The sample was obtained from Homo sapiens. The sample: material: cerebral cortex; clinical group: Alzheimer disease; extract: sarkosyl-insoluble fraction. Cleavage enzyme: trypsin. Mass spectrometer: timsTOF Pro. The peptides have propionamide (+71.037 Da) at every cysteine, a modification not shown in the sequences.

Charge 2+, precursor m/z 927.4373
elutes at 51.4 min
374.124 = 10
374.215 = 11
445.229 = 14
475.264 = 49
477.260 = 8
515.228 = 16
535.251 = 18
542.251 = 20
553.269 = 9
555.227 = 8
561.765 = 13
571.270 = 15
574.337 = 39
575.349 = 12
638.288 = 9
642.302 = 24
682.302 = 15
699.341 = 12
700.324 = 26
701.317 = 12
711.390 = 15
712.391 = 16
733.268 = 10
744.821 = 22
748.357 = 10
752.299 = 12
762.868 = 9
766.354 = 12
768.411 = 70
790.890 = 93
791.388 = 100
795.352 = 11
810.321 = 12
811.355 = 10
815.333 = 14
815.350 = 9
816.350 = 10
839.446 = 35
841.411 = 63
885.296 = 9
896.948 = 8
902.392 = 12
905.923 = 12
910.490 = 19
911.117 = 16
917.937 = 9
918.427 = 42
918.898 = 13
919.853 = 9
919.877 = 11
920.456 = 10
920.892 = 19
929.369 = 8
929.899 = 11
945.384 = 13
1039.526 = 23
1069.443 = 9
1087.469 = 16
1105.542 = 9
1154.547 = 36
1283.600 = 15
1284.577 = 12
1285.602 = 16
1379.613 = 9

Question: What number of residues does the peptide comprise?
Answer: The peptide has 18 residues.

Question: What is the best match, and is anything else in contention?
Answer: GDTPSLEDEAAGHVTQAR - 99%

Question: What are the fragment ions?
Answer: 374.215 [y3] | 475.264 [y4] | 574.337 [y5] | 711.390 [y6] | 768.411 [y7] | 839.446 [y8] | 910.490 [y9] | 1039.526 [y10] | 1154.547 [y11] | 1283.600 [y12] | 642.302 [y12++] | 790.890 [y15++] | 841.411 [y16++] | 571.270 [b6] | 700.324 [b7] | 815.350 [b8] | 1379.613 [b14] | 553.269 [b6-H2O] | 682.302 [b7-H2O] | 918.427 [prec-H2O++] | 791.388 [y15++ M+1]

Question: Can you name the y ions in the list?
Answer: y3, y4, y5, y6, y7, y8, y9, y10, y11, y12, y15 and y16.